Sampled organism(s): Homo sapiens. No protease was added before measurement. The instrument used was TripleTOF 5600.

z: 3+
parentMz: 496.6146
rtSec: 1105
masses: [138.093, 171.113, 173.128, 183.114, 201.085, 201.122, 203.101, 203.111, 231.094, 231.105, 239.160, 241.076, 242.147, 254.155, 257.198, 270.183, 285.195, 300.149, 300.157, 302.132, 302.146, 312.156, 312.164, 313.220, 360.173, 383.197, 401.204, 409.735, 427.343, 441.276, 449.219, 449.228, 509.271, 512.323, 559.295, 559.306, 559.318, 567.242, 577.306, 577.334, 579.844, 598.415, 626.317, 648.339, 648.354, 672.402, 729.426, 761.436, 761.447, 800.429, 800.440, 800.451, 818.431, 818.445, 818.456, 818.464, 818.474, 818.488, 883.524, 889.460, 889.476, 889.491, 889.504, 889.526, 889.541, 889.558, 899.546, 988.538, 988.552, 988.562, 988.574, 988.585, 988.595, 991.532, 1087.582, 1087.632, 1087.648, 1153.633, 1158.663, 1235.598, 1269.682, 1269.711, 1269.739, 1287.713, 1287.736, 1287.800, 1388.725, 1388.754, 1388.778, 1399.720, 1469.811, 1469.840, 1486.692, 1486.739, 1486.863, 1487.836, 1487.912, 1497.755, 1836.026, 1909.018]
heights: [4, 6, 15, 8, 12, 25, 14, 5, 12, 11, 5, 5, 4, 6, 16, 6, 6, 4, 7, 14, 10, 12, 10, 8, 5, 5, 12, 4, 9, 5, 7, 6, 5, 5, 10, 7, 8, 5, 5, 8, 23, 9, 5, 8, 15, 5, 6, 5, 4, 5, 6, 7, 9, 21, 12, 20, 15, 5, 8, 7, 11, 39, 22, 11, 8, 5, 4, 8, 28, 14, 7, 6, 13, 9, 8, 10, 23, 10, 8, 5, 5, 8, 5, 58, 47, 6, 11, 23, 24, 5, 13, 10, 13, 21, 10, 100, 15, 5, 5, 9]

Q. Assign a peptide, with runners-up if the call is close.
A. VTEAVVAGIAKACGKA
How sure: firm, 99%

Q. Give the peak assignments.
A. 1487.84 p; 1287.71 y14; 889.49 y10; 201.12 b2; 1388.75 y15; 579.84 y13²⁺; 173.13 a2; 648.35 y7; 988.56 y11; 312.16 b3-H2O; 401.20 b4; 818.46 y9; 1087.63 y12; 1158.66 y13; 1269.71 y14-H2O; 183.11 b2-H2O; 449.22 y5; 300.16 EAV internal; 270.18 AVV internal; 761.44 y8; 383.20 b4-H2O; 360.17 y4-H2O; 577.31 y6; 409.74 y9²⁺

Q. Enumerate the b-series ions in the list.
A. b2 and b4.

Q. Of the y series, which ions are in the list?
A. y5, y6, y7, y8, y9, y10, y11, y12, y13, y14 and y15.

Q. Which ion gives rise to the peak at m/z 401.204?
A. At m/z 401.204: b4, corresponding to the first 4 residues (VTEA), charge 1+.

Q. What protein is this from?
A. Trifunctional purine biosynthetic protein adenosine-3 (GART, P22102), residues 547 to 562.